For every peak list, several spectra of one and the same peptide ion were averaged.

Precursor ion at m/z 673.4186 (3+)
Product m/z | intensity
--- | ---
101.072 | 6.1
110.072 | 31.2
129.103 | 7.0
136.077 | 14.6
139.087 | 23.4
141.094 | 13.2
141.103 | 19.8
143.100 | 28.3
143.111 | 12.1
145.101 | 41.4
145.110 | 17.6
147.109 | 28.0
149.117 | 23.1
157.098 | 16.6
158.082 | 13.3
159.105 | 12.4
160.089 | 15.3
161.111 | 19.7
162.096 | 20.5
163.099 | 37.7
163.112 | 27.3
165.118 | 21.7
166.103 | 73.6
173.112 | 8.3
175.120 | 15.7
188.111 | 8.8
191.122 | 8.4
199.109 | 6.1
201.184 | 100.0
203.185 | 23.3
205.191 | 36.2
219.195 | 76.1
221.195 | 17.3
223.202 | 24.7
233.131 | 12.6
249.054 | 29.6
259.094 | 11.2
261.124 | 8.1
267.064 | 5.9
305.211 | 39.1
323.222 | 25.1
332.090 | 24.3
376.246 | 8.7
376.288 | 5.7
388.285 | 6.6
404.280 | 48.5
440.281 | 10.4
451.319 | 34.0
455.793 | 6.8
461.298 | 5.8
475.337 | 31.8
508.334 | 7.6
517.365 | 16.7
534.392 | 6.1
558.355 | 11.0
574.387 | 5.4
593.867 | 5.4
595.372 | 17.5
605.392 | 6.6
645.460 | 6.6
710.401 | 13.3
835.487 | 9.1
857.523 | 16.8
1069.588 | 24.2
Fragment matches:
y1: 451.319
y2: 508.334
y3: 595.372
y4: 710.401
y7: 1069.588
b1: 404.280
b2: 517.365
b3 2+: 475.337
b5 2+: 605.392
a1: 376.288
immonium Y: 136.077
cleaved tag: 305.211
Candidate sequences:
1. (+304.21)-VLK(+304.21)PYVDSGK(+304.21)	almost certain, 99%
Modifications: an iTRAQ 8-plex tag on the N-terminus, an iTRAQ 8-plex tag on K3 and an iTRAQ 8-plex tag on K10
Calculated monoisotopic mass: 2017.2340 Da
Share of listed intensity explained: 20%
Source protein: D-xylose-binding periplasmic protein (xylF, P37387)
Position in protein: 171-180
Organism: Escherichia coli

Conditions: The sample analysed here came from Escherichia coli. Fragmented using HCD.